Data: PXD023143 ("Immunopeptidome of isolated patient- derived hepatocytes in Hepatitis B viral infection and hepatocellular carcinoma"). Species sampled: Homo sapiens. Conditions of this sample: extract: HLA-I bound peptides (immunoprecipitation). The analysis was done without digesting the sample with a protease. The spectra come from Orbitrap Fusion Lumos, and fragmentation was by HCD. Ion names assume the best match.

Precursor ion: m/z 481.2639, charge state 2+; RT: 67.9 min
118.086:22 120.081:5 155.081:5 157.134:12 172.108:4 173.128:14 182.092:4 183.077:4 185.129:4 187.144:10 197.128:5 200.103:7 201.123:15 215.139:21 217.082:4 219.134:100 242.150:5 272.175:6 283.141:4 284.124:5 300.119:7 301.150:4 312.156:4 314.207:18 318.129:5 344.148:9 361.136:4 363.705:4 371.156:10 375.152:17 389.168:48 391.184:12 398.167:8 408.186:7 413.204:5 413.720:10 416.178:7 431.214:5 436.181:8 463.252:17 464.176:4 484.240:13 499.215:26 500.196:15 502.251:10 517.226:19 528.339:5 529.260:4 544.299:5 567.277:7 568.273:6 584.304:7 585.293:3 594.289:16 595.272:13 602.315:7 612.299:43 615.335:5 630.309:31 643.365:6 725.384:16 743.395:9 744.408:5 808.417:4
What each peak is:
- y1 +V, 118.086
- y2 +T, 219.134
- b2 +QA, 200.103
- b3 +T, 301.150
- b4 +D, 416.178
- b5 +T, 517.226
- b6 +I, 630.309
- b7 +L, 743.395
- y2-H2O, 201.123
- y3-H2O, 314.207
- y5-H2O, 528.339
- y6-H2O, 643.365
- y7-H2O, 744.408
- b2-H2O, 182.092
- b2-NH3, 183.077
- b3-H2O, 283.141
- b3-NH3, 284.124
- b4-H2O, 398.167
- b5-H2O, 499.215
- b5-NH3, 500.196
- b6-H2O, 612.299
- b7-H2O, 725.384
- a2, 172.108
- a6, 602.315
- int. TI-CO, 187.144
- int. TI-H2O, 197.128
- int. TI, 215.139
- int. TD, 217.082
- int. TDT-H2O, 300.119
- int. TDT, 318.129
- int. ATDT, 389.168
- int. TDTI, 431.214
Call: QATDTILTV
Assignment confidence: confident, 99%
Formula: C41H72N10O16
Monoisotopic mass: 960.5128 Da
Matched intensity: 66%
Protein match: Talin-1 (TLN1, Q9Y490)
Residues: 800-808
Observed mass: 960.513 Da